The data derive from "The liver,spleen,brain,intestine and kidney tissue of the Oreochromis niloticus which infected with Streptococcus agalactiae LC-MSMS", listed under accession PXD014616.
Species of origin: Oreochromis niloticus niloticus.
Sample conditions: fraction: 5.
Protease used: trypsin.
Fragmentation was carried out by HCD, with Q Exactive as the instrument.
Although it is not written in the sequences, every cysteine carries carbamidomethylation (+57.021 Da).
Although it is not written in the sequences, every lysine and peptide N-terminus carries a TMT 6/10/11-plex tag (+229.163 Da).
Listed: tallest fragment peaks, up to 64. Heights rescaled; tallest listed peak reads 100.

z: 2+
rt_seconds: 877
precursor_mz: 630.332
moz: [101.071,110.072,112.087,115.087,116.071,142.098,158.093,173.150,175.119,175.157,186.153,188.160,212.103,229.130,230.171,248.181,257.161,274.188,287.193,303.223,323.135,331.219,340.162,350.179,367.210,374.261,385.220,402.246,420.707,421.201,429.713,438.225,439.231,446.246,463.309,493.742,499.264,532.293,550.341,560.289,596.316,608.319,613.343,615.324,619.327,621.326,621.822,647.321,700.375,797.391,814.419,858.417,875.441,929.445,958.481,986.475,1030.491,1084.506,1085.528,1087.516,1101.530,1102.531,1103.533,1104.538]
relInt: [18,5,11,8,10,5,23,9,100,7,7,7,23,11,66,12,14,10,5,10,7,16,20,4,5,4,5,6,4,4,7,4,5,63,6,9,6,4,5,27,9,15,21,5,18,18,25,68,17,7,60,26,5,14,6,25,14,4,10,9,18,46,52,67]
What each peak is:
175.119	y1
647.321	b4
230.171	cleaved tag
446.246	b2
814.419	y7
560.289	b3
858.417	b6
621.822	precursor-NH3^2+
986.475	b7
212.103	int. PN
158.093	y1-NH3
613.343	y5
340.162	int. PNQ
619.327	a4
621.326	precursor-H2O^2+
101.071	imm(Q)
700.375	y6
331.219	b1
929.445	y8
257.161	y2-NH3
112.087	imm(R-NH3)
274.188	y2
303.223	a1
596.316	y5-NH3
797.391	y7-NH3
958.481	a7
402.246	y3
499.264	y4-NH3
439.231	int. PNQV
385.220	y3-NH3
532.293	a3
Peptide: TDNSPNQVR
Confidence in the match: 99%
Modifications: only the fixed ones | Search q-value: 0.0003 | Observed mass: 1258.649 Da